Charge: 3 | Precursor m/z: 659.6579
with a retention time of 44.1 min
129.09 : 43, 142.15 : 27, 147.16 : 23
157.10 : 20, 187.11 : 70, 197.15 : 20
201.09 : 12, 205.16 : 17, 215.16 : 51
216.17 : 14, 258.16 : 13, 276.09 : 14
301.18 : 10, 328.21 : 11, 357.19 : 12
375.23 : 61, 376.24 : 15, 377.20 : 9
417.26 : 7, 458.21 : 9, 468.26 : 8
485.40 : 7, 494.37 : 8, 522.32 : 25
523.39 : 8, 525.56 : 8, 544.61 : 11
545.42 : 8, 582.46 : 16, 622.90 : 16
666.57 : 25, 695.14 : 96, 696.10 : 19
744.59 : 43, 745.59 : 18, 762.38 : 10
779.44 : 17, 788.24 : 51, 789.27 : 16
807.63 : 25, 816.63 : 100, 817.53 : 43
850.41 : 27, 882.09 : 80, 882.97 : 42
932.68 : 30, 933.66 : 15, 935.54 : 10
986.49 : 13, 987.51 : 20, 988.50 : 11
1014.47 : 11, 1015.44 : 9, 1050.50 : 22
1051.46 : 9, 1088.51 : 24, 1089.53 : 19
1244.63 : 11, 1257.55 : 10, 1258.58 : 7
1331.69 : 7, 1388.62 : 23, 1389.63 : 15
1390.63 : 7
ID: LTMGSVGSGVTHAQEFPMK
Confidence: 99%
Modified residues: none; Chemical formula: C85H137N23O27S2; Matched intensity: 70%; Cleavages seen: 15 of 18; From protein: Leucine zipper putative tumor suppressor 3 (Lzts3, A2AHG0); Measured neutral mass: 1975.952 Da
Explained peaks:
- 816.63: y16++
- 695.14: y13++
- 882.09: y17++
- 187.11: a2
- 375.23: y3
- 215.16: b2
- 788.24: y15++
- 744.59: y14++
- 129.09: y1-H2O
- 932.68: y18++
- 850.41: y7
- 807.63: y16-H2O++
- 522.32: y4
- 666.57: y12++
- 1088.51: y9
- 1388.62: y13
- 147.16: y1
- 987.51: y8
- 197.15: b2-H2O
- 1089.53: y9 13C
- 779.44: y6
- 622.90: y11++
- 376.24: y3 13C
- 1389.63: y13 13C
- 357.19: y3-H2O
- 1244.63: y11
- 544.61: y9++ or y16+++
- 988.50: y8 13C
- 328.21: b3-H2O
- 762.38: y6-NH3
- 523.39: y4 13C
- 525.56: y15+++
- 494.37: y8++
- 485.40: y8-H2O++
- 1331.69: y12

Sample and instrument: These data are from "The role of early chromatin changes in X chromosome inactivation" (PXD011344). The biological source of the sample is Mus musculus. Sample conditions: strain: TX1072 female embryonic stem cell line or derived clone; material: embryonic stem cell nuclear extract; extract: anti-FLAG immunoprecipitation, on-bead digest. Digestion: trypsin. How were the spectra acquired? On Orbitrap Fusion, using HCD. Fragment tolerance: 0.5 m/z.